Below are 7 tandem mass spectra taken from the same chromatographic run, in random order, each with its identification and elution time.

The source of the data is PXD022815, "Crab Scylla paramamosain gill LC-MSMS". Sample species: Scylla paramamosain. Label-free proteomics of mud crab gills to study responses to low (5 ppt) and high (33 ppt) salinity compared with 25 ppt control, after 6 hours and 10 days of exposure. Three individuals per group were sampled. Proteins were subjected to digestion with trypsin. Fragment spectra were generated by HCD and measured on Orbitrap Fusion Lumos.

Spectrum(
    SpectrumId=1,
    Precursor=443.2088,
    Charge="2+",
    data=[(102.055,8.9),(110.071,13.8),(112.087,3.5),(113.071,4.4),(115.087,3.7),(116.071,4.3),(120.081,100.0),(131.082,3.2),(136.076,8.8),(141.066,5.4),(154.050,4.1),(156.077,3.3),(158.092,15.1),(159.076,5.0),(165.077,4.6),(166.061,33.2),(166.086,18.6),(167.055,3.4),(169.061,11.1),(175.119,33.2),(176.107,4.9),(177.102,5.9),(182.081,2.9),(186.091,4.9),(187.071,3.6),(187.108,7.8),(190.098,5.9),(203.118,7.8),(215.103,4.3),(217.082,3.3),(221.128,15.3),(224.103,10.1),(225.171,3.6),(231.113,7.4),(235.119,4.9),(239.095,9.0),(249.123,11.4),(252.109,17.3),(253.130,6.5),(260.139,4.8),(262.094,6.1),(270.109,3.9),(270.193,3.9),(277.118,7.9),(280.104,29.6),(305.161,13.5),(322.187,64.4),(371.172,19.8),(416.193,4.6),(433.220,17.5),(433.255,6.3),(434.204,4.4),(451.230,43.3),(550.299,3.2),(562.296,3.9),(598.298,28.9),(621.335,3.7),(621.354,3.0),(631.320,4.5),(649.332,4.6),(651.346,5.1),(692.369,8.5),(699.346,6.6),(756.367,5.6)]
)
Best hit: EGTFEFR
Est. probability: 99%
Assignments: 175.119 is y1, 322.187 is y2, 451.230 is y3, 598.298 is y4, 699.346 is y5, 756.367 is y6, 187.071 is b2, 158.092 is y1-NH3, 305.161 is y2-NH3, 433.220 is y3-H2O, 169.061 is b2-H2O, 270.109 is b3-H2O, 102.055 is a1, 159.076 is a2, 434.204 is parent-H2O^2, 221.128 is internal TF-CO, 231.113 is internal TF-H2O, 249.123 is internal TF, 277.118 is internal FE, 112.087 is R-NH3 immonium, 120.081 is F immonium
Eluted at 24.1 min

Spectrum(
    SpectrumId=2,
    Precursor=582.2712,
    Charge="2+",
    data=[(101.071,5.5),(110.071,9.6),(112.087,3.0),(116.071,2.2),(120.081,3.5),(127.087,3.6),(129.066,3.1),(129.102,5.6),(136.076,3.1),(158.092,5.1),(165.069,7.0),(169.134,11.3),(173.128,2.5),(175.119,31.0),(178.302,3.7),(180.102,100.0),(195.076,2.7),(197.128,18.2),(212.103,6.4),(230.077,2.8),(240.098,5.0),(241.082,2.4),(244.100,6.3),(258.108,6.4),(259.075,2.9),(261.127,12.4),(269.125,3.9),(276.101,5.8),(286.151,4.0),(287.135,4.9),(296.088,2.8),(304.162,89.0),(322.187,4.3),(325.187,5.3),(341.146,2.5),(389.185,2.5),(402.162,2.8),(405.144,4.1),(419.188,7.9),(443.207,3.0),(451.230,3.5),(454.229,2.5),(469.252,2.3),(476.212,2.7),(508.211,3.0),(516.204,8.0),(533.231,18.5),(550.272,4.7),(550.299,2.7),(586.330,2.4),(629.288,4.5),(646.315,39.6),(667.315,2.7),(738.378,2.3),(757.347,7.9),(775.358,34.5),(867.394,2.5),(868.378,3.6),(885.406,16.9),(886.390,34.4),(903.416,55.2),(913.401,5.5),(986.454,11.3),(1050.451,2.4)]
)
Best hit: LM(ox)QELNDER
Est. probability: 99%
Assignments: 175.119 is y1, 304.162 is y2, 419.188 is y3, 533.231 is y4, 646.315 is y5, 775.358 is y6, 903.416 is y7, 1050.451 is y8, 261.127 is b2, 389.185 is b3, 158.092 is y1-NH3, 286.151 is y2-H2O, 287.135 is y2-NH3, 402.162 is y3-NH3, 516.204 is y4-NH3, 629.288 is y5-NH3, 757.347 is y6-H2O, 885.406 is y7-H2O, 886.390 is y7-NH3, 443.207 is y7-H2O^2, 986.454 is y8-CH4SO, 197.128 is b2-CH4SO, 325.187 is b3-CH4SO, 454.229 is b4-CH4SO, 550.272 is parent-CH4SO^2, 230.077 is internal ND, 240.098 is internal QE-H2O, 258.108 is internal QE, 276.101 is internal M(ox)Q, 405.144 is internal M(ox)QE, 101.071 is Q immonium, 112.087 is R-NH3 immonium
Eluted at 14.4 min

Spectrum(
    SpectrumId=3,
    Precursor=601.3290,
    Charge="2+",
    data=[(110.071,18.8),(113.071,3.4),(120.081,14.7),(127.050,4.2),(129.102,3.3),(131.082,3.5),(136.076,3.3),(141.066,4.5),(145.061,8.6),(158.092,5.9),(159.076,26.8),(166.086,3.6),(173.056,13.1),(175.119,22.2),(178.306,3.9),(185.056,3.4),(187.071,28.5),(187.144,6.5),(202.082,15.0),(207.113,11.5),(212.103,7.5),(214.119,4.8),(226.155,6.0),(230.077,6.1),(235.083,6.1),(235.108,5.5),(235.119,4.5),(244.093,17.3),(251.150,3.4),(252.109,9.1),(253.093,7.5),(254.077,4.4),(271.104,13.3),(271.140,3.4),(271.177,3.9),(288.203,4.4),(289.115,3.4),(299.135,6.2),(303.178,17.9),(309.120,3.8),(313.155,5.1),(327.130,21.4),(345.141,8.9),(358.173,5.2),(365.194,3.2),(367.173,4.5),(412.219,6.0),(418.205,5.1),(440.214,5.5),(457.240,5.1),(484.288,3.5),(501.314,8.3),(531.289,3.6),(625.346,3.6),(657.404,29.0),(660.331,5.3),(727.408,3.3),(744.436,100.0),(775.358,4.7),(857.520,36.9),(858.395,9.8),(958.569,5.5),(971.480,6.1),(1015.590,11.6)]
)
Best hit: DAGTISGVNVLR
Est. probability: 99%
Assignments: 175.119 is y1, 288.203 is y2, 501.314 is y4, 657.404 is y6, 744.436 is y7, 857.520 is y8, 958.569 is y9, 1015.590 is y10, 187.071 is b2, 244.093 is b3, 345.141 is b4, 158.092 is y1-NH3, 271.177 is y2-NH3, 484.288 is y4-NH3, 727.408 is y7-NH3, 327.130 is b4-H2O, 440.214 is b5-H2O, 159.076 is a2, 127.050 is internal SG-H2O, 145.061 is internal SG, 214.119 is internal VN, 271.140 is internal GVN, 358.173 is internal SGVN
Eluted at 34.4 min

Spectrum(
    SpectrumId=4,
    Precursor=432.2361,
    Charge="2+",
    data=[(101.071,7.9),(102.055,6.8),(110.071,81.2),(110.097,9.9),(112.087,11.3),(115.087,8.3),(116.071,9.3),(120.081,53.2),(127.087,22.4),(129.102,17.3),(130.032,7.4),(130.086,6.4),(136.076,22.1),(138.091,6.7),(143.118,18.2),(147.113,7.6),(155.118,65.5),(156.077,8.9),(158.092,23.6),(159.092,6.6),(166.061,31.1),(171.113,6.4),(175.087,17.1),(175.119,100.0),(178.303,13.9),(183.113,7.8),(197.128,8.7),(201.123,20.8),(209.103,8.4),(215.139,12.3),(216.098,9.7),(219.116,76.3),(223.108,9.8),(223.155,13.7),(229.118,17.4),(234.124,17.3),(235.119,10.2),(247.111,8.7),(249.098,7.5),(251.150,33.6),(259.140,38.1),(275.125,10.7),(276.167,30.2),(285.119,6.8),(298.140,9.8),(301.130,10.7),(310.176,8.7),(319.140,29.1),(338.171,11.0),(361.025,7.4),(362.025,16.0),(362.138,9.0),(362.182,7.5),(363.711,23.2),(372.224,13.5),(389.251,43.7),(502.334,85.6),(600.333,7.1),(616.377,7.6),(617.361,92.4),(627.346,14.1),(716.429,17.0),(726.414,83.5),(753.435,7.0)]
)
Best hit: M(ox)VDIITR
Est. probability: 99%
Assignments: 175.119 is y1, 276.167 is y2, 389.251 is y3, 502.334 is y4, 617.361 is y5, 716.429 is y6, 247.111 is b2, 362.138 is b3, 158.092 is y1-NH3, 259.140 is y2-NH3, 372.224 is y3-NH3, 600.333 is y5-NH3, 183.113 is b2-CH4SO, 298.140 is b3-CH4SO, 219.116 is a2, 112.087 is R-NH3 immonium
Eluted at 19.5 min

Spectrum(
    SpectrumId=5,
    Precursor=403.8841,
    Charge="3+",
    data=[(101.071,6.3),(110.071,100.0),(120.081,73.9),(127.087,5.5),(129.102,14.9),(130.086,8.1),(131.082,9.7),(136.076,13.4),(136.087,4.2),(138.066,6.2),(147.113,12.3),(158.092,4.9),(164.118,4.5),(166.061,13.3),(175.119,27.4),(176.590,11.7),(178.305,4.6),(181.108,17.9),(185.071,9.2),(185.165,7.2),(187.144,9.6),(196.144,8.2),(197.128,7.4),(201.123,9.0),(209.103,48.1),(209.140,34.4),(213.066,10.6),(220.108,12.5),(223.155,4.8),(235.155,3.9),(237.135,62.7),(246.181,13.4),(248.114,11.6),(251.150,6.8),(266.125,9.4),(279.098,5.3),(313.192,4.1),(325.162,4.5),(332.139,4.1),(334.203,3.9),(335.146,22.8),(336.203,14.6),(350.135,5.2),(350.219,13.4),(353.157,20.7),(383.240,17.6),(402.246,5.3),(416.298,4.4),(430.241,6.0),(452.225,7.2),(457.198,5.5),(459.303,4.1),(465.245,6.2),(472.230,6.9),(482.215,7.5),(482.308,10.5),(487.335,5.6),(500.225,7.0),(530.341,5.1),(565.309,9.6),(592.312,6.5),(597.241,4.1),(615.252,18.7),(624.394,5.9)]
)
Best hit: HAGSFDIVHVK
Est. probability: 99%
Assignments: 147.113 is y1, 246.181 is y2, 383.240 is y3, 482.308 is y4, 209.103 is b2, 266.125 is b3, 353.157 is b4, 500.225 is b5, 615.252 is b6, 129.102 is y1-H2O, 130.086 is y1-NH3, 248.114 is b3-H2O, 335.146 is b4-H2O, 482.215 is b5-H2O, 597.241 is b6-H2O, 181.108 is a2, 325.162 is a4, 472.230 is a5, 209.140 is internal VH-CO, 237.135 is internal VH, 336.203 is internal VHV, 350.135 is internal SFD, 350.219 is internal IVH, 465.245 is internal DIVH, 110.071 is H immonium, 120.081 is F immonium
Eluted at 17.6 min

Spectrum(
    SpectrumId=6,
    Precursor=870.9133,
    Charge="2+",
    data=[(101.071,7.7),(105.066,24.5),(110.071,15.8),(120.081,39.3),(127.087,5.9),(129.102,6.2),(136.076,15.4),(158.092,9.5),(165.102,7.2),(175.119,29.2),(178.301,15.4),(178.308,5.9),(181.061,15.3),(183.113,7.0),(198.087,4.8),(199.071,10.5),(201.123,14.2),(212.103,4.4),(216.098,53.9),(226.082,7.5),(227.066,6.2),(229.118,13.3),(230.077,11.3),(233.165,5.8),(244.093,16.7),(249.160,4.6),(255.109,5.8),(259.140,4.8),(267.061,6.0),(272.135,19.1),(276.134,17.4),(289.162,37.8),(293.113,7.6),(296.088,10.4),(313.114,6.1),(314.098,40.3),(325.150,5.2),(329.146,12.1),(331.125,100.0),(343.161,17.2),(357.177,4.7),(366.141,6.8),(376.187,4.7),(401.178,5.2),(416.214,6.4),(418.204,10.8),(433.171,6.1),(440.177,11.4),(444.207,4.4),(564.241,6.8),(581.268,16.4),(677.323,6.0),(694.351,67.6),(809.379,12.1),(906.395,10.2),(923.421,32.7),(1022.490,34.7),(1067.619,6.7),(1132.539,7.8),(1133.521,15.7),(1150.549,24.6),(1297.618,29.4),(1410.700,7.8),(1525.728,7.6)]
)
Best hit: SQDLFQVNDLYENR
Est. probability: 99%
Assignments: 175.119 is y1, 289.162 is y2, 418.204 is y3, 581.268 is y4, 694.351 is y5, 809.379 is y6, 923.421 is y7, 1022.490 is y8, 1150.549 is y9, 1297.618 is y10, 1410.700 is y11, 1525.728 is y12, 216.098 is b2, 331.125 is b3, 444.207 is b4, 158.092 is y1-NH3, 272.135 is y2-NH3, 401.178 is y3-NH3, 564.241 is y4-NH3, 677.323 is y5-NH3, 906.395 is y7-NH3, 1132.539 is y9-H2O, 1133.521 is y9-NH3, 198.087 is b2-H2O, 199.071 is b2-NH3, 313.114 is b3-H2O, 314.098 is b3-NH3, 416.214 is a4, 201.123 is internal DL-CO, 229.118 is internal DL, 230.077 is internal ND, 244.093 is internal QD, 276.134 is internal FQ, 293.113 is internal YE, 329.146 is internal VND, 343.161 is internal NDL, 357.177 is internal QDL, 376.187 is internal DLF, 101.071 is Q immonium, 120.081 is F immonium, 136.076 is Y immonium
Eluted at 45.8 min

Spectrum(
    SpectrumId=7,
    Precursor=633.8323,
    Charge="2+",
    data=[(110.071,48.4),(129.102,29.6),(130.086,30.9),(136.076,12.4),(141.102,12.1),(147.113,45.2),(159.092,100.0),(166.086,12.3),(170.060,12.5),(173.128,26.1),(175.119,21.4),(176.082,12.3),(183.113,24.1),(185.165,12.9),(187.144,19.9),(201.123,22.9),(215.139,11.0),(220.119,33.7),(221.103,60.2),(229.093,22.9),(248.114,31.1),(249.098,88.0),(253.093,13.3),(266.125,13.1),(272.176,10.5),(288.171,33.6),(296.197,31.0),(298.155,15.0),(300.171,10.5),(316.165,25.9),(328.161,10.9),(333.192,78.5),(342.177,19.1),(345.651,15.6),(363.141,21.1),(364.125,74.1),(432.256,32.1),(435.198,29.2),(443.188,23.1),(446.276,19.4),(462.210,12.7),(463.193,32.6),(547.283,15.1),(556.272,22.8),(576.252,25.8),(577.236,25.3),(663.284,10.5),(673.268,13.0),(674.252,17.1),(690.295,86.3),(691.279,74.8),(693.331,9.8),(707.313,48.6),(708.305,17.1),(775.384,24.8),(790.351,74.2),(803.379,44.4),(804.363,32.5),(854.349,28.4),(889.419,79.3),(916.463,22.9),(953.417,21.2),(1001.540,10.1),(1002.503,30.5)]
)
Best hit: QHDVNNILWK
Est. probability: 99%
Assignments: 147.113 is y1, 333.192 is y2, 446.276 is y3, 1001.540 is y8, 266.125 is b2, 708.305 is b6, 129.102 is y1-H2O, 130.086 is y1-NH3, 316.165 is y2-NH3, 248.114 is b2-H2O, 249.098 is b2-NH3, 363.141 is b3-H2O, 364.125 is b3-NH3, 462.210 is b4-H2O, 463.193 is b4-NH3, 576.252 is b5-H2O, 577.236 is b5-NH3, 690.295 is b6-H2O, 691.279 is b6-NH3, 345.651 is b6-H2O^2, 803.379 is b7-H2O, 804.363 is b7-NH3, 916.463 is b8-H2O, 229.093 is internal NN, 253.093 is internal HD, 272.176 is internal LW-CO, 300.171 is internal LW, 328.161 is internal VNN, 342.177 is internal NNI, 443.188 is internal DVNN, 110.071 is H immonium, 159.092 is W immonium
Eluted at 23.2 min